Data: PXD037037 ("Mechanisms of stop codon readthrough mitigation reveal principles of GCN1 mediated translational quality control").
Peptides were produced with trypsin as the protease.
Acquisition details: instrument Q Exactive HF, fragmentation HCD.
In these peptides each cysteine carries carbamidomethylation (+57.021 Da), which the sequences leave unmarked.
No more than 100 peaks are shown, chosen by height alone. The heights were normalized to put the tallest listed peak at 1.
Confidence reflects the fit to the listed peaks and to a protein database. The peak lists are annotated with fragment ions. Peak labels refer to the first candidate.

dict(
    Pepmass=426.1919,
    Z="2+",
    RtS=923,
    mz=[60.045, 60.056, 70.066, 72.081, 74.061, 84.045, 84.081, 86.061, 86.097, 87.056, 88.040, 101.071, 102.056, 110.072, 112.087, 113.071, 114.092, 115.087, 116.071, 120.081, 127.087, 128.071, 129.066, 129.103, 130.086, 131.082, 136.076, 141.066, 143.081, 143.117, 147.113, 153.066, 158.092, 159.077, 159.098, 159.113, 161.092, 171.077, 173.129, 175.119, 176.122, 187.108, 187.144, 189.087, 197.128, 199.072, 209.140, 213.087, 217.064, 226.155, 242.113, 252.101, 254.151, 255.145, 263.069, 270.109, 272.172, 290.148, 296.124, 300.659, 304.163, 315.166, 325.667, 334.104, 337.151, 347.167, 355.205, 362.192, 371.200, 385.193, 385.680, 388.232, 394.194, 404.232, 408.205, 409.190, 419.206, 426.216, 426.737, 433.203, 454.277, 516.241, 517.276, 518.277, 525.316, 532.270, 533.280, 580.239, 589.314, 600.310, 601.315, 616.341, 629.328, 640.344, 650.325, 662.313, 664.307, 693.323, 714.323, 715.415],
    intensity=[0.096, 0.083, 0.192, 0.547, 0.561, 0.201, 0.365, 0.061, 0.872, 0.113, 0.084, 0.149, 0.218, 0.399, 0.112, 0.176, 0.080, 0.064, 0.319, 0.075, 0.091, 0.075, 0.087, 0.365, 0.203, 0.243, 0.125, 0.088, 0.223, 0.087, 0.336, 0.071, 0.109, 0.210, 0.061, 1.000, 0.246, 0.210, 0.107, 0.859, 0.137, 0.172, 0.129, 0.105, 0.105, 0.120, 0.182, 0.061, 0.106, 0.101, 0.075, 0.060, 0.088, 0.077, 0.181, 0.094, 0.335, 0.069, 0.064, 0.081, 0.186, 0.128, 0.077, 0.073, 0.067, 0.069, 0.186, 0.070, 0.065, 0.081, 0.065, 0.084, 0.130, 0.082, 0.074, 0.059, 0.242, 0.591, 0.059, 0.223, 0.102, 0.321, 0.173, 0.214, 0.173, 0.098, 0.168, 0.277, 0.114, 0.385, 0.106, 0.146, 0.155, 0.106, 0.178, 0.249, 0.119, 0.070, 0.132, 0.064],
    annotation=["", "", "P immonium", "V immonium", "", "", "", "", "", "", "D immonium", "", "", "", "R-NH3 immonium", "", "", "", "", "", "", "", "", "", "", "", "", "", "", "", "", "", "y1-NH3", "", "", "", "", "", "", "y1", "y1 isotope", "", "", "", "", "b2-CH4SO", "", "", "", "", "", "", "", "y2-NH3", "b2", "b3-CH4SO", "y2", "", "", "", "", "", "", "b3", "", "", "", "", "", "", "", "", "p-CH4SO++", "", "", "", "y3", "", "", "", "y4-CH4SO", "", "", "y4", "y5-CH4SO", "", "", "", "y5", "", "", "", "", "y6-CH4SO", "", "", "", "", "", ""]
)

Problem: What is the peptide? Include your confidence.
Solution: M[Oxidation]DAVM[Oxidation]PR - confident, 99%